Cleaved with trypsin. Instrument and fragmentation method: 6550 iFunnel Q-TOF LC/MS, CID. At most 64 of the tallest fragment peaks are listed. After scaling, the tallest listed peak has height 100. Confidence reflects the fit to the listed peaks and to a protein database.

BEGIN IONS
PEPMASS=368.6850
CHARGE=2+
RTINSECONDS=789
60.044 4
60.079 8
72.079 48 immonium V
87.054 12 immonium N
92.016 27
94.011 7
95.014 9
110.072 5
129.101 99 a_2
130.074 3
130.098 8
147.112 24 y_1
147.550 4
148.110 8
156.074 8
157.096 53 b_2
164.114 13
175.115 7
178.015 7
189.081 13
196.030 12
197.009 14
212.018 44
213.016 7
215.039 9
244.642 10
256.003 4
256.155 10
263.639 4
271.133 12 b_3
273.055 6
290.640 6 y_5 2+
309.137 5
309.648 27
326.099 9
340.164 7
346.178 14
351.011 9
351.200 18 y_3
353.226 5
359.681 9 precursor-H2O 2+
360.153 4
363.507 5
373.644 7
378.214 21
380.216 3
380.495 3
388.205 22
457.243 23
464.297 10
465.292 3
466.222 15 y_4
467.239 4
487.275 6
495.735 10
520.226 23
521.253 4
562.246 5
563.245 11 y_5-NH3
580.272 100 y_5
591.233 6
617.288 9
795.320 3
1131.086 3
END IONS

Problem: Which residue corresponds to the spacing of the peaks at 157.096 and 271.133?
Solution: They sit 114.037 apart, and that matches asparagine (N) (residue mass 114.043).

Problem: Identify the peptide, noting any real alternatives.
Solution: GVNDGFK
Match probability: 85%
Next best: something else [15%]

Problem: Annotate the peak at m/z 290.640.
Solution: m/z 290.640: y_5 2+, the last 5 residues (NDGFK), charge 2+.

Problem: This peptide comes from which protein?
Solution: Aspartyl aminopeptidase (L484_002684, W9S8L4, Morus notabilis), residues 190 to 196.

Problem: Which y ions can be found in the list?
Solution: y1, y3, y4 and y5.